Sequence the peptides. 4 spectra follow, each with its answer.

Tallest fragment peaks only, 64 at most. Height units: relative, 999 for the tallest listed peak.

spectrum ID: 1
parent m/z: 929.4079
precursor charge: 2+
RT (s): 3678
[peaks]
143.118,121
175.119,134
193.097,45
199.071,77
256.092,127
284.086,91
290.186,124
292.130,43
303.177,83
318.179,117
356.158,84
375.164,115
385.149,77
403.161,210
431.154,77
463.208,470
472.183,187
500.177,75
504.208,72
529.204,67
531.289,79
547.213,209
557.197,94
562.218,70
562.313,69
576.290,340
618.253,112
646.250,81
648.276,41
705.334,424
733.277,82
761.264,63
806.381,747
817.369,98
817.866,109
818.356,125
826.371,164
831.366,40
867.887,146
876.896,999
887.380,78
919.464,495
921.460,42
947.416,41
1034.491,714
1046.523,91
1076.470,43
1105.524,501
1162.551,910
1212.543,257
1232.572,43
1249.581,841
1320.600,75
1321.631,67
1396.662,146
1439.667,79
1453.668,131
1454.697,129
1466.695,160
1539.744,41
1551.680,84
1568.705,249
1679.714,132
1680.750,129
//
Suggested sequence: (ac)-M(ox)TNGFSGADLTEIC(cam)QR - 99%
Precursor error: -1.1 ppm; Observed mass: 1856.801 Da
What each peak is: 175.12 (y(1)), 292.13 (internal GFS), 303.18 (y(2)), 403.16 (internal EIC(cam)), 463.21 (y(3)), 504.21 (internal TEIC(cam)), 576.29 (y(4)), 705.33 (y(5)), 806.38 (y(6)), 826.37 (y(15)-NH3^2+), 919.46 (y(7)), 1034.49 (y(8)), 1105.52 (y(9)), 1162.55 (y(10)), 1249.58 (y(11)), 1396.66 (y(12)), 1453.67 (y(13))

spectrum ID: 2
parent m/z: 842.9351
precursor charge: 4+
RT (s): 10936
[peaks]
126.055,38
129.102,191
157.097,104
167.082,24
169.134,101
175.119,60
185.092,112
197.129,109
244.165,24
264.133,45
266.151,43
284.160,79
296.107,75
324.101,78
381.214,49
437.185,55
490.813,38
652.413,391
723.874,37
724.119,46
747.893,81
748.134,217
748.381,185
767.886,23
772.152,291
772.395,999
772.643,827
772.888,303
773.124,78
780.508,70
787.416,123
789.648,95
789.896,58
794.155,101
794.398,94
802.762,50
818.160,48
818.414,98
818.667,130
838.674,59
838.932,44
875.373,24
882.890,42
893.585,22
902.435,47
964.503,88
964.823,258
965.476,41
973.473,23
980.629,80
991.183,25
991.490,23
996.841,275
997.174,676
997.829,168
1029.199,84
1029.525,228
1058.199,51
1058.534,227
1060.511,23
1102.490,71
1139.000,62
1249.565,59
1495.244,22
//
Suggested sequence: VPSPPPTGDDGGGGGREETPTEGGALSLKPGLPIR - 90%
Precursor error: +3.1 ppm; Observed mass: 3367.711 Da
What each peak is: 169.13 (a(2)), 175.12 (y(1)), 197.13 (b(2)), 266.15 (b(3)-H2O), 284.16 (b(3)), 381.21 (b(4)), 490.81 (y(9)^2+), 652.41 (y(6)), 780.51 (y(7)), 802.76 (y(25)^3+), 818.16 (y(34)^4+), 818.41 (y(34)^4+ 13C), 818.67 (y(34)^4+ 13C2), 838.67 (prec-NH3^4+), 838.93 (prec-NH3^4+ 13C), 893.59 (y(8)), 964.50 (y(30)^3+), 980.63 (y(9)), 996.84 (y(31)^3+), 997.17 (y(31)^3+ 13C), 1029.20 (y(32)^3+), 1029.53 (y(32)^3+ 13C), 1058.20 (y(33)^3+)

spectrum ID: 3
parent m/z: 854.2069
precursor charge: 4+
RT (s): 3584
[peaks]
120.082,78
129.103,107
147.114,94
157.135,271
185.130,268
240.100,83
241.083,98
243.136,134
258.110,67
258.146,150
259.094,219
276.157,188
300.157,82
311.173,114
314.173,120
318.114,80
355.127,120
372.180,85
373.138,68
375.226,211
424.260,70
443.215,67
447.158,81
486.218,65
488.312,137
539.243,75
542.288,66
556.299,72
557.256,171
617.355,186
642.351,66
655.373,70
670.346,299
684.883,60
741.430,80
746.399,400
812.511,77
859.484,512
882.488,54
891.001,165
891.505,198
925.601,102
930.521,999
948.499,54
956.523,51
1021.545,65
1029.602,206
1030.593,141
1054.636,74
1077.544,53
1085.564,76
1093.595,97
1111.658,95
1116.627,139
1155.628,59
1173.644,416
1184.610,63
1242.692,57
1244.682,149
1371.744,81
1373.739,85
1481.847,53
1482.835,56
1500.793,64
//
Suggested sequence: ALEQDLPVNIKFIIEGMEEAGSVALEELVEK - 99%
Precursor error: +8.7 ppm; Observed mass: 3412.798 Da
What each peak is: 120.08 (imm. F), 129.10 (y(1)-H2O), 147.11 (y(1)), 157.14 (a(2)), 185.13 (b(2)), 240.10 (internal EQ-H2O), 241.08 (internal EE-H2O), 243.14 (internal LE), 258.11 (internal EQ), 258.15 (y(2)-H2O), 259.09 (internal EE), 276.16 (y(2)), 300.16 (internal IEG), 311.17 (internal PVN), 314.17 (b(3)), 318.11 (internal EGM), 355.13 (internal EQD-H2O), 372.18 (internal LEE), 373.14 (internal EQD), 375.23 (y(3)), 424.26 (internal LPVN), 443.22 (internal ALEE), 447.16 (internal EGME), 488.31 (y(4)), 557.26 (b(5)), 617.36 (y(5)), 642.35 (a(6)), 670.35 (b(6)), 684.88 (b(12)^2+), 741.43 (b(13)^2+), 746.40 (y(6)), 859.48 (y(7)), 882.49 (b(16)-NH3^2+), 891.00 (b(16)^2+), 891.51 (b(16)^2+ 13C), 930.52 (y(8)), 956.52 (b(17)^2+), 1085.56 (b(19)^2+), 1093.60 (b(10)), 1116.63 (y(10)), 1155.63 (y(11)-H2O), 1173.64 (y(11)), 1184.61 (b(22)-NH3^2+), 1244.68 (y(12)), 1481.85 (b(13))

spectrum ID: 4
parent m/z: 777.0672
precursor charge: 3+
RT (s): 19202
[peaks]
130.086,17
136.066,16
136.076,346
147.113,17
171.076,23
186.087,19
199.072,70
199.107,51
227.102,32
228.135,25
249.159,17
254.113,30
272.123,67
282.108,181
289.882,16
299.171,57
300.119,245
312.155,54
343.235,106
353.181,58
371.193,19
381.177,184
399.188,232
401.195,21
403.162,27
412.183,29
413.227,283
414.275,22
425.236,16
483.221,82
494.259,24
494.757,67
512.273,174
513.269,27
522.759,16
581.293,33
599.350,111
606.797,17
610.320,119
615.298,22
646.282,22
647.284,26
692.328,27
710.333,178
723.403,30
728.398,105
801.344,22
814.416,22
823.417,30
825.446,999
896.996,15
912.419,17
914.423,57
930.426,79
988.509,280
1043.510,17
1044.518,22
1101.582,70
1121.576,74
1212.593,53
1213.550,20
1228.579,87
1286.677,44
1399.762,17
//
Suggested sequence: (ac)-DGTVLC(cam)ELINALYPEGQAPVK - 99%
Precursor error: +5.4 ppm; Observed mass: 2328.180 Da
What each peak is: 130.09 (y(1)-NH3), 136.08 (imm. Y), 147.11 (y(1)), 186.09 (internal NA), 199.11 (internal PE-CO), 227.10 (internal PE), 228.14 (internal IN), 299.17 (internal INA), 343.24 (y(3)), 403.16 (internal LC(cam)E), 412.18 (internal PEGQ), 413.23 (y(8)^2+), 414.28 (y(4)), 483.22 (internal PEGQA), 494.76 (y(9)^2+), 599.35 (y(6)), 728.40 (y(7)), 825.45 (y(8)), 912.42 (b(8)-H2O), 930.43 (b(8)), 988.51 (y(9)), 1043.51 (b(9)), 1044.52 (b(9) 13C), 1228.58 (b(11)), 1286.68 (y(12)), 1399.76 (y(13))

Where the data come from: Organism(s): Homo sapiens. Proteolysis was carried out with trypsin. The experiment used HCD for fragmentation.